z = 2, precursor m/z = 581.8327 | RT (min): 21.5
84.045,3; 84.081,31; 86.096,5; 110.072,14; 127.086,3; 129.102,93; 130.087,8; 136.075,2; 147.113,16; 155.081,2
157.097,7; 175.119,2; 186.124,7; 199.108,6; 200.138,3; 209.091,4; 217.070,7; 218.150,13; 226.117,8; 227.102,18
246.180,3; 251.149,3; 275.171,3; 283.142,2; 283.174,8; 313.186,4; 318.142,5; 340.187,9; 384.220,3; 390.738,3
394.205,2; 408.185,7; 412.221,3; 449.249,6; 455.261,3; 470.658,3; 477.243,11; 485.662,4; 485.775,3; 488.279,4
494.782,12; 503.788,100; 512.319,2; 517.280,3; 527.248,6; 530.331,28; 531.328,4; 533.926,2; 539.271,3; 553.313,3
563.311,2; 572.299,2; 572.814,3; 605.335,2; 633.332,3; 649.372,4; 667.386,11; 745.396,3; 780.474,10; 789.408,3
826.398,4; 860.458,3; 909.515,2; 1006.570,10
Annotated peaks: y(1) +K 147.11, y(2) +A 218.15, y(5) +PSK 530.33, y(6) +H 667.39, y(7) +L 780.47, y(7) 2+ 390.74, y(8) +E 909.52, y(8) 2+ 455.26, y(9) +P 1006.57, y(9) 2+ 503.79, b(2) +GV 157.10, b(6) 633.33, y(1)-NH3 130.09, y(2)-H2O 200.14, y(5)-H2O 512.32, y(6)-H2O 649.37, y(9)-H2O 2+ 494.78, a(2) 129.10, internal PE-CO 199.11, internal PE-H2O 209.09, internal PE 227.10, internal LH 251.15, internal PSK 313.19, internal PEL 340.19, internal PELH 477.24, imm. E-H2O 84.05, imm. K-NH3 84.08, imm. L/I 86.10, imm. H 110.07
Sequence: GVPELHPSKAK
Probability correct: 99%
Mods: none
Formula: C52H87N15O15
Calculated monoisotopic mass: 1161.6506 Da
Mass error: +0.2 ppm
Bonds covered: 7 of 10
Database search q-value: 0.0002
Source protein: Ubinuclein-1 (Ubn1, Q4G0F8)
Organism: Mus musculus
Neutral mass: 1161.651 Da

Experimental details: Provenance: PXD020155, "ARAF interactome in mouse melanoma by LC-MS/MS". The sample originates from Mus musculus. Recorded for this sample: strain: NRAS-mutated mouse melanoma cells; material: cultured melanoma cells; medium: HAM F-12 with 10% fetal bovine serum; extract: anti-ARAF immunoprecipitation, on-bead tryptic digest. For digestion, trypsin was used. Acquisition details: instrument Q Exactive HF-X, fragmentation HCD.